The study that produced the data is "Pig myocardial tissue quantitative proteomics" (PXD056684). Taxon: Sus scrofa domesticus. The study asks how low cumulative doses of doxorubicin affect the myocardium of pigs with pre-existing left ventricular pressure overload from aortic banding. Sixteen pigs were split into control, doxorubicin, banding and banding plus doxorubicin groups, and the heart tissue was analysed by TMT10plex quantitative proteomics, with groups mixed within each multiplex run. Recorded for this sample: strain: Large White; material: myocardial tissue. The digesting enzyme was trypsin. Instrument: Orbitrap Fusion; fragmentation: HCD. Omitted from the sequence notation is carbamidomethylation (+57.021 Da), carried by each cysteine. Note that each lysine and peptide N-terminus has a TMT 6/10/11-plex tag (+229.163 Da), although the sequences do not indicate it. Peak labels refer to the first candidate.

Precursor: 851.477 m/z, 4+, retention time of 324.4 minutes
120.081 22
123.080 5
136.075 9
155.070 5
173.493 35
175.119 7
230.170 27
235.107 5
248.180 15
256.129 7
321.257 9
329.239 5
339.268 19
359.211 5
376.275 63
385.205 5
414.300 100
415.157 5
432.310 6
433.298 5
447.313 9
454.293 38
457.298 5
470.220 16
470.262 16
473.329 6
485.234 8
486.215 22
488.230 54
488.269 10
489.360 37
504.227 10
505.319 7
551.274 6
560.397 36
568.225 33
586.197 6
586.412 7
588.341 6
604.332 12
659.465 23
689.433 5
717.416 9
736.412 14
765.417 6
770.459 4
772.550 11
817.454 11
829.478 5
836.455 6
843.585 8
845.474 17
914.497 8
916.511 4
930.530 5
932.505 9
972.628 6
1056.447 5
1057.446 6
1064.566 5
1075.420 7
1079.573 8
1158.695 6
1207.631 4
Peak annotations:
imm F 120.08
tag ion 230.17
b1 329.24
y1 376.28
GLVD internal 385.21
QGND internal 415.16
b3 457.30
y2 489.36
y3 560.40
b4 604.33
y4 659.47
b5 717.42
y5 772.55
y6 843.59
b6 845.47
b7-H2O 914.50
b7 932.51
y7 972.63
b8 1079.57
y9 1158.70
b9 1207.63
Candidate: VAGM(+15.99)LQSFQGNDVAAIAGGLVDAEALVALK, 0.90
PTMs: oxidation on M4
Matched intensity: 37%
Bond coverage: 16 of 29
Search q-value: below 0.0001
Observed mass: 3401.879 Da